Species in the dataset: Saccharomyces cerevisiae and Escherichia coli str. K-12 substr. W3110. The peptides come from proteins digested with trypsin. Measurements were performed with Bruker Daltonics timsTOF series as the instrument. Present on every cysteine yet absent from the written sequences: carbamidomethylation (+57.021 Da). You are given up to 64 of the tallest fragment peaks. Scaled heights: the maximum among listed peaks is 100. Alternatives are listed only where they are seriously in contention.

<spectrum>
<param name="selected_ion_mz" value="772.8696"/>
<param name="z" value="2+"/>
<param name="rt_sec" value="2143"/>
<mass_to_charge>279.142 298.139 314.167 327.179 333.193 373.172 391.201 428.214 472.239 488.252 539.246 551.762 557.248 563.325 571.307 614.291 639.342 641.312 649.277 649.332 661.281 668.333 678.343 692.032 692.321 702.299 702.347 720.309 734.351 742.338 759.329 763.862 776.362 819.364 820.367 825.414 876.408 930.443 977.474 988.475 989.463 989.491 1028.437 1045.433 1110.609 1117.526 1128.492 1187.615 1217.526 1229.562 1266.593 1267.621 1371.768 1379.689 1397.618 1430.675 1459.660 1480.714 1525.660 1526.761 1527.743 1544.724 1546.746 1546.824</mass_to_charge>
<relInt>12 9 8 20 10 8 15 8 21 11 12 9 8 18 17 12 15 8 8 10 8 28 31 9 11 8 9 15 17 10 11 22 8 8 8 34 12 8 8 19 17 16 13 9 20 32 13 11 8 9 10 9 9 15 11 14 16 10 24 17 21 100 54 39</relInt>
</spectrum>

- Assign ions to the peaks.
  y2 +LM[+15.9949] 279.142, y5 +KGV 563.325, y6 +D 678.343, y7 +F 825.414, y8 +Y 988.475, y9 +E 1117.526, b4 428.214, b5 +E 557.248, b6 +Y 720.309, b11 1266.593, b12 +L 1379.689, y10-H2O^2+ 614.291, b5-H2O 539.246, b6-H2O 702.299, a6 692.321, precursor-H2O^2+ 763.862, precursor 1544.724

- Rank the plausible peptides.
  IGEQEYFDKGVLM[+15.9949] 0.99

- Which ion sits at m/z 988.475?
  m/z 988.475 corresponds to y8, i.e. the last 8 residues (YFDKGVLM), charge 1+.